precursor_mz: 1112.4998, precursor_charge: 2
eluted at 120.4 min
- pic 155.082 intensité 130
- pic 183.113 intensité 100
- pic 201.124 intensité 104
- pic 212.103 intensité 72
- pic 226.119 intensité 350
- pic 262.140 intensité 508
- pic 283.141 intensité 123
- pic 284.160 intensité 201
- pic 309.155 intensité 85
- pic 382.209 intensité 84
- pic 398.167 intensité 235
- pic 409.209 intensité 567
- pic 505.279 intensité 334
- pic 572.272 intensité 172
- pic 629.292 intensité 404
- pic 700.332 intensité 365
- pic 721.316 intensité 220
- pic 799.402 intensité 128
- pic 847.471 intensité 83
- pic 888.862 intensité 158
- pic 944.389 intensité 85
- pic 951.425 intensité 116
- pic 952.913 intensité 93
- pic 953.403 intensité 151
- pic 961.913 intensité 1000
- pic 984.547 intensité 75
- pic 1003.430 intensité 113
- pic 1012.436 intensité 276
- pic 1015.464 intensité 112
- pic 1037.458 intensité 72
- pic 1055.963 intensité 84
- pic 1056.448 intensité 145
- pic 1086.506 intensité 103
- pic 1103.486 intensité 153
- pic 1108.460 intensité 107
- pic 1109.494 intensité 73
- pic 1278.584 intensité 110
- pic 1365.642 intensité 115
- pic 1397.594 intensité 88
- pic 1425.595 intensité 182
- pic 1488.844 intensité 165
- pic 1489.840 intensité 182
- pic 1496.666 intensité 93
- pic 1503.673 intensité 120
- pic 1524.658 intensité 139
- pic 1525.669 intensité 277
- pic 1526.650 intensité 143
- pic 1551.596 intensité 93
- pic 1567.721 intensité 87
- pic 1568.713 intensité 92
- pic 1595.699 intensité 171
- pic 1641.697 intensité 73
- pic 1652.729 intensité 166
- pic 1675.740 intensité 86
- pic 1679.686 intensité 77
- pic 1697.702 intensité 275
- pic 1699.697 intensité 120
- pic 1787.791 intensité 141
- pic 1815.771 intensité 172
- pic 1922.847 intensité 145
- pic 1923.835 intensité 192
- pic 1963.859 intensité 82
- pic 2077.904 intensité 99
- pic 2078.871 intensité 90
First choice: LSTPQGDC(+57.02)SGLASEVAGYFDK and a sodium ion in place of a proton (+21.982 Da), position not fixed by the fragments
Confidence: 90%
Neutral mass: 2222.985 Da
Fragment ions: y18++ (961.91), y3 (409.21), y2 (262.14), y5 (629.29), y6 (700.33), PQ internal (226.12), y19++ (1012.44), y16 (1697.70), b7 (721.32), b3-H2O (284.16), y18 isotope (1923.84), b14 (1425.60), y4 (572.27), b18 (1815.77), b16 (1595.70), b17 (1652.73), precursor-H2O++ (1103.49), y18-NH3++ (953.40), y18 (1922.85), a18 (1787.79), b15 (1524.66), y7 (799.40), PQG internal (283.14), y14 (1503.67), y19-H2O++ (1003.43), y9 (1015.46), b2 (201.12), y10 (1086.51), b2-H2O (183.11), b20 (2077.90), a15 (1496.67), y18-H2O++ (952.91), a14 (1397.59), y20++ (1055.96), y16-H2O (1679.69)

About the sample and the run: Proteolysis was carried out with trypsin. Spectra from Q Exactive.